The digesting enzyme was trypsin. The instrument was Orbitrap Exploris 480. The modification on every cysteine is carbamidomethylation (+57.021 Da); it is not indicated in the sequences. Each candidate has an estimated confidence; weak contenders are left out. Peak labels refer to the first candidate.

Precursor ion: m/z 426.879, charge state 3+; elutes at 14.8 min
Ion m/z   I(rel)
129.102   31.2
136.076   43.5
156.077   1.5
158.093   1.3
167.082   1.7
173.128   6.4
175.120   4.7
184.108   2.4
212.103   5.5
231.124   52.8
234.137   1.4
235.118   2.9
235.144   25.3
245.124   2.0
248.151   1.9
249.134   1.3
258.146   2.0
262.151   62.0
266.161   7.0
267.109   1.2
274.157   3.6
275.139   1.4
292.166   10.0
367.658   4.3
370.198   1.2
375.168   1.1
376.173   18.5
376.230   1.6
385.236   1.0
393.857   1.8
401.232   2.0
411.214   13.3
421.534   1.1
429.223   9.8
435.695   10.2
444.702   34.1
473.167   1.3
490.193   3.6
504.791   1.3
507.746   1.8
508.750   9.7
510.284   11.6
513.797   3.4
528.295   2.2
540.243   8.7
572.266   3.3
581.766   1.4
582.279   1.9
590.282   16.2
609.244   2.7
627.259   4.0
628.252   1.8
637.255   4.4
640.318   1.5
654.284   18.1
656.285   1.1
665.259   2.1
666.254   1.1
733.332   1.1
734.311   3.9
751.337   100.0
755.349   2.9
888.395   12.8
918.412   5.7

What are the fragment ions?
175.120 y1 +R, 262.151 y2 +S, 540.243 y4 +YD, 654.284 y5 +N, 751.337 y6 +P, 376.173 y6(2+), 888.395 y7 +H, 444.702 y7(2+), 508.750 y8(2+) +K, 590.282 y9(2+) +Y, 393.857 y9(3+), 528.295 b4, 370.198 b6(2+) +PN, 158.093 y1-NH3, 637.255 y5-NH3, 733.332 y6-H2O, 734.311 y6-NH3, 367.658 y6-NH3(2+), 435.695 y7-H2O(2+), 581.766 y9-NH3(2+), 510.284 b4-H2O, 235.144 a2, 184.108 int. PN-CO, 212.103 int. PN, 235.118 int. HP, 266.161 int. KH, 292.166 int. YK, 375.168 int. PNY, 429.223 int. YKH, 490.193 int. PNYD, 136.076 immonium Y

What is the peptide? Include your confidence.
VYKHPNYDSR [0.99]